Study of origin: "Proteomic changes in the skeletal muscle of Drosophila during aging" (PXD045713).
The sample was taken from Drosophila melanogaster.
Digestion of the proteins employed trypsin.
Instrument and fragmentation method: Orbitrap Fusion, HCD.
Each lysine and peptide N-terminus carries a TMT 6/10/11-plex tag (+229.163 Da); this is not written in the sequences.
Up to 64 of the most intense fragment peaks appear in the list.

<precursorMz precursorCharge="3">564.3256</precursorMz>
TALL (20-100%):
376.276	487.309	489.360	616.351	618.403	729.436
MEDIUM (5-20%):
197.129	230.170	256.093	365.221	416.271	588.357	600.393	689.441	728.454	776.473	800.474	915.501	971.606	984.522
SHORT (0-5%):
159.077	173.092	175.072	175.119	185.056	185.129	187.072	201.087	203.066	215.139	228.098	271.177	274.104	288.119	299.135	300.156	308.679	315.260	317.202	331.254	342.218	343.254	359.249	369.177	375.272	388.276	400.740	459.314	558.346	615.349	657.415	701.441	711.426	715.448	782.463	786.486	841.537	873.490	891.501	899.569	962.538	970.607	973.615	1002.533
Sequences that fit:
1. SVAELADSAEIK (near certain, 99%)
Mods: only the fixed ones
Formula: C68[13C]8H129N15[15N]2O25
Calculated mass: 1689.9555 Da
Precursor error: -0.3 ppm
Bond coverage: 11 of 11
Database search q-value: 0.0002
Measured neutral mass: 1689.955 Da
Peaks accounted for: {"159.08": "internal SA", "173.09": "internal AE-CO", "175.07": "internal DS-CO", "185.06": "internal DS-H2O", "185.13": "internal LA", "187.07": "internal AD", "201.09": "internal AE", "203.07": "internal DS", "230.17": "tag ion", "256.09": "internal ADS-H2O", "274.10": "internal ADS", "288.12": "internal SAE", "300.16": "internal VAE", "317.20": "b1+", "359.25": "y1-NH3+", "376.28": "y1+", "388.28": "a2+", "416.27": "b2+", "459.31": "a3+", "487.31": "b3+", "489.36": "y2+", "588.36": "a4+", "600.39": "y3-H2O+", "616.35": "b4+", "618.40": "y3+", "689.44": "y4+", "701.44": "a5+", "711.43": "b5-H2O+", "729.44": "b5+", "776.47": "y5+", "782.46": "b6-H2O+", "800.47": "b6+", "873.49": "y6-H2O+", "891.50": "y6+", "915.50": "b7+", "962.54": "y7+", "984.52": "b8-H2O+", "1002.53": "b8+"}
Probably co-isolated: LASGVALLR, 2+, precursor 564.87. Ions: y1+ 175.12, b4+ 558.35, b5+ 657.42, y7+ 715.45, b6+ 728.45, y8+ 786.49, b7+ 841.54